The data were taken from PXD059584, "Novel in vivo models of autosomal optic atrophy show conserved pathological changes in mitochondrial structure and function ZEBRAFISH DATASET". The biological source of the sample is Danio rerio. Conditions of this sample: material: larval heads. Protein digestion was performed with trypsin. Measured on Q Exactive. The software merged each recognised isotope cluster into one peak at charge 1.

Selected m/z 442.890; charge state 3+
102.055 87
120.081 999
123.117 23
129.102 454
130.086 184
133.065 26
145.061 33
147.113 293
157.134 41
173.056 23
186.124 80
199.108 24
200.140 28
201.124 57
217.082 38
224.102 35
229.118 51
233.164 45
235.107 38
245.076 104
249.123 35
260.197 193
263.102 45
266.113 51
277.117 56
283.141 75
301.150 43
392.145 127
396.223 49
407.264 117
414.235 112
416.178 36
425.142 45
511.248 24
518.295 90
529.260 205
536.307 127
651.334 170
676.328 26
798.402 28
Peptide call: DGKIDFDEFLK
Chance of being right: 99%
Modifications: none; Monoisotopic mass: 1325.6503 Da; Bond coverage: 9 of 10; Observed mass: 1325.648 Da; Order not fixed by the main ion series: D1-G2
Labelled peaks: 102.055 -> Imm-E, 120.081 -> Imm-F, 129.102 -> y1-H2O, 130.086 -> y1-NH3, 145.061 -> a2, 147.113 -> y1, 173.056 -> b2, 186.124 -> internal-GK, 199.108 -> b4-NH3++, 201.124 -> internal-ID-CO, 217.082 -> internal-DE-CO, 229.118 -> internal-ID, 235.107 -> internal-DF-CO, 245.076 -> internal-DE, 249.123 -> internal-EF-CO, 260.197 -> y2, 263.102 -> internal-DF, 277.117 -> internal-EF, 283.141 -> b3-H2O, 301.150 -> b3, 392.145 -> internal-FDE, 396.223 -> b4-H2O, 407.264 -> y3, 414.235 -> b4, 511.248 -> b5-H2O, 518.295 -> y4-H2O, 529.260 -> b5, 536.307 -> y4, 651.334 -> y5, 676.328 -> b6, 798.402 -> y6